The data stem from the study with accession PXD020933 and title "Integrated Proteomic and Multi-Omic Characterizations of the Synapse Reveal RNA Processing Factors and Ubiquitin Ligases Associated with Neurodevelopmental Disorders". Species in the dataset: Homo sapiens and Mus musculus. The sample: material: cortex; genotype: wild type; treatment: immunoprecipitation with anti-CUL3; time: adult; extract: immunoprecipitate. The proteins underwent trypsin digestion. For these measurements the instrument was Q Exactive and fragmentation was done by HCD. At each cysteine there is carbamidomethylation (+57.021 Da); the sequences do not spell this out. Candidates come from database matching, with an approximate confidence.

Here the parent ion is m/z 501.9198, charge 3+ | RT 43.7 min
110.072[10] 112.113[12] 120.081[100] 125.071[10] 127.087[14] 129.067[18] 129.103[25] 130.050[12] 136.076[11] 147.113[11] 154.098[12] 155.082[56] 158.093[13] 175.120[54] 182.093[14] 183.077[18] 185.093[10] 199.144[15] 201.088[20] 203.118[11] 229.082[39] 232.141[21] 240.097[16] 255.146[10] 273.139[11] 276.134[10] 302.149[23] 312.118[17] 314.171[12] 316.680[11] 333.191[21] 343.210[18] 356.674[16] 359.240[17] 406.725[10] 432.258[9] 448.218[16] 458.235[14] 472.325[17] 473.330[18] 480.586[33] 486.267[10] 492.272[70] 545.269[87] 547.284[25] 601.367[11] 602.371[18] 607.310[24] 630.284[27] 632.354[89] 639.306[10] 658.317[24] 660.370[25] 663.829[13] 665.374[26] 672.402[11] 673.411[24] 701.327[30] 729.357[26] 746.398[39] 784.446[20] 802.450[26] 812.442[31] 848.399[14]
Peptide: [+26.0157]-LSNRPAFM[+15.9949]PSEGR (very likely)
Error: +5.0 ppm; Explained intensity: 34%; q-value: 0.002
Fragment matches: {"imm(F)": 120.081, "y5": 545.269, "y1": 175.120, "precursor-CH4SO^3": 480.586, "b7": 812.442, "b6": 665.374, "y11-CH4SO^2": 607.310, "y2": 232.141, "b6^2": 333.191, "a7": 784.446, "y4": 448.218, "a2": 199.144, "y1-NH3": 158.093, "a1": 112.113, "y5^2": 273.139, "b7^2": 406.725, "y11^2": 639.306}